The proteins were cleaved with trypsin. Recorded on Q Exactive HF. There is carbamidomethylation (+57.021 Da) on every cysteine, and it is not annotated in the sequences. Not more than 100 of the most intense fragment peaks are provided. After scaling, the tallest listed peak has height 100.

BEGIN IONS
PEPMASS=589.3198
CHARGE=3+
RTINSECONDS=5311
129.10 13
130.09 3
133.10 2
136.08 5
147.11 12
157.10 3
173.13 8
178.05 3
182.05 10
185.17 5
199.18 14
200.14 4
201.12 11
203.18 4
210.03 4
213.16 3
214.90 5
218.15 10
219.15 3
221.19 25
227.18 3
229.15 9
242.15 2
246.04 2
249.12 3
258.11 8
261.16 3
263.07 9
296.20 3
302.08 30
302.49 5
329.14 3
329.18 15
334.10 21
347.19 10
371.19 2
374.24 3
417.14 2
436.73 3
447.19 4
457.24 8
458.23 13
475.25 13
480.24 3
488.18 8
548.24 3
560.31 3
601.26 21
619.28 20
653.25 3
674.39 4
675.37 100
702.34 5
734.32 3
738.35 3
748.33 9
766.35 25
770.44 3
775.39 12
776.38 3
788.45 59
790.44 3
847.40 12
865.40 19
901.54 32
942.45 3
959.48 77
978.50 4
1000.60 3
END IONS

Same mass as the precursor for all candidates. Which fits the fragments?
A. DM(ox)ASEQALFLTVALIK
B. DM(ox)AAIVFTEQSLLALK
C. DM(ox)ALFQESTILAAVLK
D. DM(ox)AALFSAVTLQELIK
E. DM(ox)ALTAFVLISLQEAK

Answer: E
Matching b and y ions: 3 for A, 5 for B, 4 for C, 3 for D and 16 for E.

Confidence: almost certain, 99%
Fragment ions:
675.37 y6
788.45 y7
901.54 y8
766.35 b7
601.26 b6-H2O
334.10 b3
619.28 b6
865.40 b8
329.18 y3-H2O
199.18 int(LI-CO)
129.10 y1-H2O
458.23 y4-NH3
475.25 y4
147.11 y1
847.40 b8-H2O
201.12 y2-NH3
218.15 y2
347.19 y3
263.07 b2
748.33 b7-H2O
258.11 int(QE)
457.24 y4-H2O
185.17 int(VL-CO)
200.14 y2-H2O
978.50 b9
447.19 b4
227.18 int(LI)
329.14 int(QEA)
548.24 b5
738.35 a7
770.44 y7-H2O
130.09 y1-NH3
1000.60 y9
213.16 int(VL)
242.15 int(LQ)